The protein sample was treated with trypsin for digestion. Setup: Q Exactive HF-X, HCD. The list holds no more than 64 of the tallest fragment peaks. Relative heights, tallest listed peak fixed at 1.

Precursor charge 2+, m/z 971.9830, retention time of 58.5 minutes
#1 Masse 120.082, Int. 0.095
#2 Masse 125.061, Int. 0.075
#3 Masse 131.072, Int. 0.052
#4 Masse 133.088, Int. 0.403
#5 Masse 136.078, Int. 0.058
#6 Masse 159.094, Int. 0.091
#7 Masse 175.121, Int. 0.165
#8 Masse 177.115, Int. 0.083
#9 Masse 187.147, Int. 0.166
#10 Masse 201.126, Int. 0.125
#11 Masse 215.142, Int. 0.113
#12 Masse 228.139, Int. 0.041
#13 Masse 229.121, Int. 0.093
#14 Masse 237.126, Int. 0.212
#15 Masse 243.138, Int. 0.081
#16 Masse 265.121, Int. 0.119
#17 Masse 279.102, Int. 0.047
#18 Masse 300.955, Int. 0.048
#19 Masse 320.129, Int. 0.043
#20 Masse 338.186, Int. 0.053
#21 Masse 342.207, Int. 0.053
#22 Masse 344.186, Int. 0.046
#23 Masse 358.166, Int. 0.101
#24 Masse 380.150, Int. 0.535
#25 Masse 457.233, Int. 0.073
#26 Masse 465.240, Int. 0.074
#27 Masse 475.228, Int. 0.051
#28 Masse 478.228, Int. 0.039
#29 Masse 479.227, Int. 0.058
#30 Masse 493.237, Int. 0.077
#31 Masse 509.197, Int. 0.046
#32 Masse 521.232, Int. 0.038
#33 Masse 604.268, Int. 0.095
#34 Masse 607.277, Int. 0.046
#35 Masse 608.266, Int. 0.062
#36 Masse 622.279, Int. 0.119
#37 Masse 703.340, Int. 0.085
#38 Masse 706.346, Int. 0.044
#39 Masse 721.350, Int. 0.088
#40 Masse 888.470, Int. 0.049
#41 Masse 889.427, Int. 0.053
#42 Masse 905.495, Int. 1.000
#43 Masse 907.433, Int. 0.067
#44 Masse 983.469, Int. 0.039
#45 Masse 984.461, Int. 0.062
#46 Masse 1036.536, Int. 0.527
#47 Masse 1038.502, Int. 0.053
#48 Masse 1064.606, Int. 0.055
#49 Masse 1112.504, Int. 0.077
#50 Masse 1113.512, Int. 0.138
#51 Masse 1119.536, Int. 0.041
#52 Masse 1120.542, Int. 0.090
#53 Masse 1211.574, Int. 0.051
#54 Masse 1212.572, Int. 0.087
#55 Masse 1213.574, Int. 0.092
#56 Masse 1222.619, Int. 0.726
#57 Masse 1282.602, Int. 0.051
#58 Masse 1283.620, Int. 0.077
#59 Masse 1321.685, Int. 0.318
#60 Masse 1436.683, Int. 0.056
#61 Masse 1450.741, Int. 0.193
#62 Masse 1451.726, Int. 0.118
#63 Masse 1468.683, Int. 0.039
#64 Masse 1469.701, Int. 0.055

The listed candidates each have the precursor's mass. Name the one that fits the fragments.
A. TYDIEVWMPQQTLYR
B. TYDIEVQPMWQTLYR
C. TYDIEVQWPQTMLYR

Option: A; peptide: TYDIEVWMPQQTLYR. Matched b and y ions by option: 13 for A, 10 for B and 10 for C.

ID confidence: 0.99
Ions assigned:
| m/z | ion |
|---|---|
| 175.121 | y1 |
| 338.186 | y2 |
| 905.495 | y7 |
| 1036.536 | y8 |
| 1222.619 | y9 |
| 1321.685 | y10 |
| 1450.741 | y11 |
| 265.121 | b2 |
| 380.150 | b3 |
| 493.237 | b4 |
| 622.279 | b5 |
| 721.350 | b6 |
| 907.433 | b7 |
| 888.470 | y7-17 |
| 475.228 | b4-18 |
| 604.268 | b5-18 |
| 703.340 | b6-18 |
| 889.427 | b7-18 |
| 237.126 | a2 |
| 465.240 | a4 |
| 187.147 | int TL-28 |
| 201.126 | int DI-28 |
| 215.142 | int TL |
| 229.121 | int DI |
| 243.138 | int IE |
| 279.102 | int YD |
| 342.207 | int IEV |
| 358.166 | int DIE |
| 457.233 | int DIEV |
| 521.232 | int YDIE |
| 136.078 | Imm-Y |
| 159.094 | Imm-W |